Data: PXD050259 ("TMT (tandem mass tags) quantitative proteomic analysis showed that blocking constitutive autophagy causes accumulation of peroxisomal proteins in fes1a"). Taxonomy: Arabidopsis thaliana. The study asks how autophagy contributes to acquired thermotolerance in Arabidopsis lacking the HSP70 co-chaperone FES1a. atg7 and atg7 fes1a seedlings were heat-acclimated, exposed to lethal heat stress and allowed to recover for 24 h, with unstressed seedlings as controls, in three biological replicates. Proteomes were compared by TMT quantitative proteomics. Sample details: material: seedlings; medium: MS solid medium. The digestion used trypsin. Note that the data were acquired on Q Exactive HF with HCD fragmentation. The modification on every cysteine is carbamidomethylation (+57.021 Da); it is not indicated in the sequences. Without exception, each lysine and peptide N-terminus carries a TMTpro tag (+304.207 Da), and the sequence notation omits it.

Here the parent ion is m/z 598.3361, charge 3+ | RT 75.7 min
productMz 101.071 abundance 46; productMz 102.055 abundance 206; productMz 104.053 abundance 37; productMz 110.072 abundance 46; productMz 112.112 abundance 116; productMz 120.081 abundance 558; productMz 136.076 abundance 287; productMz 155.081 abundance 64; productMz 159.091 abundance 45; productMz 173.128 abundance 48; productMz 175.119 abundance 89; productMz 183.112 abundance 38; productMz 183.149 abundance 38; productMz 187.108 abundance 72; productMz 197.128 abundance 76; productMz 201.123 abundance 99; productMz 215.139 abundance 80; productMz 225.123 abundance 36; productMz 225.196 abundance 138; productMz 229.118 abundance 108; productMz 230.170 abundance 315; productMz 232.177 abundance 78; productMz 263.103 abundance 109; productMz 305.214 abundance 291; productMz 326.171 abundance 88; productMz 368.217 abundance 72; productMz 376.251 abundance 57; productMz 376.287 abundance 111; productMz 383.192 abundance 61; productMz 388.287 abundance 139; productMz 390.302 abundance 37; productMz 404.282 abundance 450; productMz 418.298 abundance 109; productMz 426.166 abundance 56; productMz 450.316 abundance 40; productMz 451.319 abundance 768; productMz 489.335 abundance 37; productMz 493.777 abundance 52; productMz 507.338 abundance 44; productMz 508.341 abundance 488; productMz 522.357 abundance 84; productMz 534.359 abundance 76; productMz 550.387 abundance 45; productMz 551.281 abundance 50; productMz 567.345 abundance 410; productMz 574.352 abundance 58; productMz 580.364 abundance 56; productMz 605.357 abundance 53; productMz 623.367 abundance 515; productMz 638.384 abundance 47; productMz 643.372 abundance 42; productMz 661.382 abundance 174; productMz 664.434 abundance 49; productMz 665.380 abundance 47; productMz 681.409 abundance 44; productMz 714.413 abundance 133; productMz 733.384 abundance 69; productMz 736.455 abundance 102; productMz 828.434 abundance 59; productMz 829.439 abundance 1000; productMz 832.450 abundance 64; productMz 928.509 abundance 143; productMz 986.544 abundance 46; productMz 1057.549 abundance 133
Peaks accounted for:
451.319,y1
508.341,y2
623.367,y3
736.455,y4
404.282,b1
567.345,b2
714.413,b3
829.439,b4
928.509,b5
1057.549,b6
605.357,y3-H2O
376.287,a1
201.123,internal VE-CO
229.118,internal VE
263.103,internal FD
426.166,internal YFD
102.055,immonium E
120.081,immonium F
136.076,immonium Y
305.214,intact tag
Putative peptide: VYFDVEIDGK
Match confidence: 99%
Formula: C71[13C]14H131N13[15N]4O24
Error: -2.2 ppm
Share of listed intensity explained: 66%
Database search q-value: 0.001
Neutral mass: 1791.986 Da